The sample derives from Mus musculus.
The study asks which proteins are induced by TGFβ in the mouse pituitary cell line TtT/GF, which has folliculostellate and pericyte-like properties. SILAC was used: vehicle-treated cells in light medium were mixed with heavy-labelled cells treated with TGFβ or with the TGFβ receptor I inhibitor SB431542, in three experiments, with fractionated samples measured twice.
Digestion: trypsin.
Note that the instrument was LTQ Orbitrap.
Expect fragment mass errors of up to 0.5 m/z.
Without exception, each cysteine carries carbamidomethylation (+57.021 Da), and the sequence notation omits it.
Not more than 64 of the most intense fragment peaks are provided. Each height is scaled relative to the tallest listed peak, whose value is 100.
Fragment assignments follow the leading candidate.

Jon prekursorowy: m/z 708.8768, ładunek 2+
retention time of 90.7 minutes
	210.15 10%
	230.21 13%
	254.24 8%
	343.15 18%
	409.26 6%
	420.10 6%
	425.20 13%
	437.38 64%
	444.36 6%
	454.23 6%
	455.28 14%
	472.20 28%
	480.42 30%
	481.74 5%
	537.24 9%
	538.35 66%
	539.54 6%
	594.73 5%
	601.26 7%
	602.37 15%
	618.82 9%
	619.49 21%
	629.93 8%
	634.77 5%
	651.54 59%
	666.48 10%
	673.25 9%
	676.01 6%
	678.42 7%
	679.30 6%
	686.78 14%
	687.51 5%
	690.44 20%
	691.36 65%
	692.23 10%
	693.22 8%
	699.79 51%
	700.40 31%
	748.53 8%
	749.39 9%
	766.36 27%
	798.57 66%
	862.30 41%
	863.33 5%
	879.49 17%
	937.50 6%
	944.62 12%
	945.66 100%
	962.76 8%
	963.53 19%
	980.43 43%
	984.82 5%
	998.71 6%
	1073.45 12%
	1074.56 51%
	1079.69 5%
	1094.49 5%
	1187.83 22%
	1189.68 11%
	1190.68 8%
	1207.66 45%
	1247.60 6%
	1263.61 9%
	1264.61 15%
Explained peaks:
mz,ion
210.15,y2+
437.38,y4+
538.35,y5+
651.54,y6+
798.57,y7+
945.66,y8+
1074.56,y9+
1187.83,y10+
594.73,y10++
230.21,b2+
343.15,b3+
472.20,b4+
619.49,b5+
766.36,b6+
879.49,b7+
980.43,b8+
1094.49,b9+
1207.66,b10+
1264.61,b11+
454.23,b4-H2O+
455.28,b4-NH3+
601.26,b5-H2O+
602.37,b5-NH3+
748.53,b6-H2O+
749.39,b6-NH3+
963.53,b8-NH3+
1189.68,b10-H2O+
1247.60,b11-NH3+
444.36,a4+
699.79,precursor-H2O++
539.54,y5+ M+1
Interpretation: DNLEFFLTNLGK[+6.0201]
Match probability: 99%
Molecular formula: C59[13C]6H99N15O20
Explained intensity: 67%
Bond coverage: 10 of 11
Source protein: Fatty acid synthase (Fasn, P19096)
Residues whose order the peaks leave open: D1-N2